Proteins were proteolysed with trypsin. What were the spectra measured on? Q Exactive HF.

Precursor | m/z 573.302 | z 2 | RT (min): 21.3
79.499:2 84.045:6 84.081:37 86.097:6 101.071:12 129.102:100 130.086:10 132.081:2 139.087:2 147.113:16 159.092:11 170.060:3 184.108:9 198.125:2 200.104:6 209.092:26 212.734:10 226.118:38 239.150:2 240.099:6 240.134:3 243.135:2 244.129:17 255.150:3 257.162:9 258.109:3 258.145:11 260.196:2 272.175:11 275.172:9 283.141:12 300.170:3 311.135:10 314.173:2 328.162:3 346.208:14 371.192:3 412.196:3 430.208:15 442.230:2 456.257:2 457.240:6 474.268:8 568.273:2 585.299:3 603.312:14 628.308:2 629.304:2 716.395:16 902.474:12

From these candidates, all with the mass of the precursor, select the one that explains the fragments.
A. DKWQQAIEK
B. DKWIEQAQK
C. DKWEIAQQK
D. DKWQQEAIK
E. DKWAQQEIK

Candidate B, DKWIEQAQK. b and y ions with a match: 5 for A, 9 for B, 7 for C, 6 for D and 7 for E.

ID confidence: 99%
Ions assigned: [(84.045, "imm(E-H2O)"), (84.081, "imm(K-NH3)"), (86.097, "imm(L/I)"), (101.071, "imm(Q)"), (129.102, "y1-H2O"), (130.086, "y1-NH3"), (147.113, "y1"), (159.092, "imm(W)"), (200.104, "int QA"), (226.118, "b2-H2O"), (240.099, "int EQ-H2O"), (243.135, "int IE"), (244.129, "b2"), (257.162, "y2-H2O"), (258.109, "int EQ"), (258.145, "y2-NH3"), (272.175, "int WI-CO"), (275.172, "y2"), (300.170, "int WI"), (328.162, "b5-NH3 2+"), (346.208, "y3"), (371.192, "int IEQ"), (412.196, "b3-H2O"), (430.208, "b3"), (442.230, "int IEQA"), (456.257, "y4-H2O"), (457.240, "y4-NH3"), (474.268, "y4"), (585.299, "y5-H2O"), (603.312, "y5"), (716.395, "y6"), (902.474, "y7")]